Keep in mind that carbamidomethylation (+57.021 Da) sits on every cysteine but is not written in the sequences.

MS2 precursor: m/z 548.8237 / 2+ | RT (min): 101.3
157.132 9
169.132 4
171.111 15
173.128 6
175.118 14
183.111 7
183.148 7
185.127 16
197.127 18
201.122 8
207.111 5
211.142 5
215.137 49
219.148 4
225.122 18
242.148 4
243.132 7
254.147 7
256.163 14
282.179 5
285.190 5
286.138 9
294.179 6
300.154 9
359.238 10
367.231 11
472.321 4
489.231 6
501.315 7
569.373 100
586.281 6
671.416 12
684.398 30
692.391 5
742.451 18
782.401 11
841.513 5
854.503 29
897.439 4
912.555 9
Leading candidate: ELGIDPIAIR
Probability: 99%
Close rivals: none
Molecular formula: C49H85N13O15
Precursor error: +3.7 ppm
Share of listed intensity explained: 66%
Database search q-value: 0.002
Precursor neutral mass: 1095.633 Da
Order taken from the database: E1-L2, A8-I9
Peaks accounted for: 157.132: internal-IA-28, 171.111: internal-LG, 175.118: y1, 183.148: internal-PI-28, 185.127: internal-IA, 211.142: internal-PI, 215.137: a2, 225.122: b2-18, 243.132: b2, 282.179: internal-PIA, 285.190: y5(2+), 286.138: internal-GID, 300.154: b3, 359.238: y3, 472.321: y4, 569.373: y5, 684.398: y6, 854.503: y8

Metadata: Proteins were digested with trypsin. Recorded on Q Exactive.